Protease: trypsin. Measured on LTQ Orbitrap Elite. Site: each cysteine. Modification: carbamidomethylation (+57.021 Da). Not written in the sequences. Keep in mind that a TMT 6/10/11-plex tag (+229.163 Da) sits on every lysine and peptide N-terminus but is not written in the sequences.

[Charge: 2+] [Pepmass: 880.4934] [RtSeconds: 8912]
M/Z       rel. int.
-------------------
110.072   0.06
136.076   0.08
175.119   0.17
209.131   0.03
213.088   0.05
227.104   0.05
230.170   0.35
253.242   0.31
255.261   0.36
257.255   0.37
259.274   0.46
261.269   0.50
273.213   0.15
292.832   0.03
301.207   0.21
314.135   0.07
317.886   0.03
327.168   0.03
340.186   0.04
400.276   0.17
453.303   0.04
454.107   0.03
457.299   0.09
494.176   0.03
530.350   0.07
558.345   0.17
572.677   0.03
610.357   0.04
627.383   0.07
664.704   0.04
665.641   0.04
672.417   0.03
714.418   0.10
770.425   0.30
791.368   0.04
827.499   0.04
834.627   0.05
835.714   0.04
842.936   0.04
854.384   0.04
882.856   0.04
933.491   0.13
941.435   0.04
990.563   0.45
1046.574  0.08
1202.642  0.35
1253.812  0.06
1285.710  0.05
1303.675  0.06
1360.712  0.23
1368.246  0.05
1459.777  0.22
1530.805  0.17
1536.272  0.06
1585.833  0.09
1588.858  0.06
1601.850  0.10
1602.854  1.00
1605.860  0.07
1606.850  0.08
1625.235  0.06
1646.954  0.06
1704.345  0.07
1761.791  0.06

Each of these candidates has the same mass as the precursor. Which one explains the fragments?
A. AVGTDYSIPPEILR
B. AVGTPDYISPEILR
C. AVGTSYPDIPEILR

B fits best.

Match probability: 99%
Peak identities: 136.076 = Imm-Y, 175.119 = y1, 230.170 = tag ion, 273.213 = a1, 301.207 = b1, 314.135 = int(TPD), 340.186 = int(PEI), 400.276 = b2, 457.299 = b3, 530.350 = a4, 558.345 = b4, 610.357 = y5-NH3, 627.383 = y5, 714.418 = y6, 770.425 = b6, 827.499 = y7, 933.491 = b7, 990.563 = y8, 1046.574 = b8, 1202.642 = y10, 1360.712 = y12, 1459.777 = y13